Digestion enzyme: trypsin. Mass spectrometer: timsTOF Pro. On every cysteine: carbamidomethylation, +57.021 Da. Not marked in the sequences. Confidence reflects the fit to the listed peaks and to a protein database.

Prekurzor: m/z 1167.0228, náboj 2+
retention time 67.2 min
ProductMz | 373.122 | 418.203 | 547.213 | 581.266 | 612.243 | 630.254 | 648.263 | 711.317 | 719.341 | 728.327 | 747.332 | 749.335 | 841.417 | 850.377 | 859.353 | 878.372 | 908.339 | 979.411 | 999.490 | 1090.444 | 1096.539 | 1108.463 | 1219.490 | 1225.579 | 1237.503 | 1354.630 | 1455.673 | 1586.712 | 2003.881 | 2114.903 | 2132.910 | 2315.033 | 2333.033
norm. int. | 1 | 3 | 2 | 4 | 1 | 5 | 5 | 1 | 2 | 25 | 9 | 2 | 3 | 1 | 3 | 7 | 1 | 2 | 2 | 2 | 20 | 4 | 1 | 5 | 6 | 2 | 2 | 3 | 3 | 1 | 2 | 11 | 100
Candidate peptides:
#1 VTECGTVMTEEPGTIFYENR (confidence 99%)
Monoisotopic mass: 2332.0351 Da
Intensity explained: 91%
Cleavages seen: 14 of 19
Precursor neutral mass: 2332.031 Da
Stretches of unproven order: V1-T2, C4-G5, G13-T14, E18-R20
Matched peaks: 2333.033 -> precursor | 728.327 -> y5 | 1096.539 -> y9 | 747.332 -> b7 | 878.372 -> b8 | 1237.503 -> b11 | 630.254 -> b6-H2O | 648.263 -> b6 | 1225.579 -> y10 | 581.266 -> y4 | 1108.463 -> b10 | 2003.881 -> y17 | 418.203 -> y3 | 1586.712 -> y13 | 841.417 -> y6 | 1354.630 -> y11 | 1090.444 -> b10-H2O | 2132.910 -> y18 | 1455.673 -> y12 | 999.490 -> y8 | 719.341 -> a7 | 979.411 -> b9 | 547.213 -> b5 | 2114.903 -> y18-H2O | 850.377 -> a8 | 1219.490 -> b11-H2O